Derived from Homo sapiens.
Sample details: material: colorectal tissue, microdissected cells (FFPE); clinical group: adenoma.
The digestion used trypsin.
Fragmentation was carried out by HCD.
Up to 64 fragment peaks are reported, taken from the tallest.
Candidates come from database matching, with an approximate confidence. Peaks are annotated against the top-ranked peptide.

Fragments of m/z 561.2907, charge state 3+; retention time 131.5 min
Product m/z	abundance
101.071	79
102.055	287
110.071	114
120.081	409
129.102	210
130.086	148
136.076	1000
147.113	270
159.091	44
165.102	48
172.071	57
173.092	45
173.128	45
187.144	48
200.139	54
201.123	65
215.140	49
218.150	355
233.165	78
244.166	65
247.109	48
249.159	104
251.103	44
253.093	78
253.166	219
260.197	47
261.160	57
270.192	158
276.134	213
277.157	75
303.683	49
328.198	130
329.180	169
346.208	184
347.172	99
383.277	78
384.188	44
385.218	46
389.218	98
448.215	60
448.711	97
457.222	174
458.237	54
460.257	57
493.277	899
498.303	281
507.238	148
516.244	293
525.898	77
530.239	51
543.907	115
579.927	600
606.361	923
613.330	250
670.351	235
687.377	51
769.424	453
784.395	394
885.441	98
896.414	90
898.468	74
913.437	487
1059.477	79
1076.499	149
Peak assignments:
- y1 +K, 147.113
- y2 +A, 218.150
- y3 +Q, 346.208
- y4 +F, 493.277
- y5 +L, 606.361
- y5++, 303.683
- y6 +Y, 769.424
- y6++, 385.218
- y7 +E, 898.468
- b2 +LR, 270.192
- b3 +L, 383.277
- b4 +N(deam), 498.303
- b5 +D, 613.330
- b6 +G, 670.351
- b7 +N, 784.395
- b8 +E, 913.437
- b8++, 457.222
- b9 +Y, 1076.499
- y1-H2O, 129.102
- y1-NH3, 130.086
- y2-H2O, 200.139
- y2-NH3, 201.123
- y3-H2O, 328.198
- y3-NH3, 329.180
- b2-NH3, 253.166
- b7-NH3++, 384.188
- b8-NH3, 896.414
- b8-H2O++, 448.215
- b8-NH3++, 448.711
- b9-NH3, 1059.477
- b9-NH3++, 530.239
- a8, 885.441
- internal-GN, 172.071
- internal-LF-CO, 233.165
- internal-LF, 261.160
- internal-FQ, 276.134
- internal-FQA, 347.172
- internal-LFQ, 389.218
- internal-LFQA, 460.257
- Q immonium, 101.071
- E immonium, 102.055
- F immonium, 120.081
- Y immonium, 136.076
Top hit: LRLN(deam)DGNEYLFQAK, 99%
Mass error: +1.9 ppm; Explained intensity: 81%; Backbone bonds with an ion: 12 of 13; Observed mass: 1680.850 Da; Residues the ladder does not order: L1-R2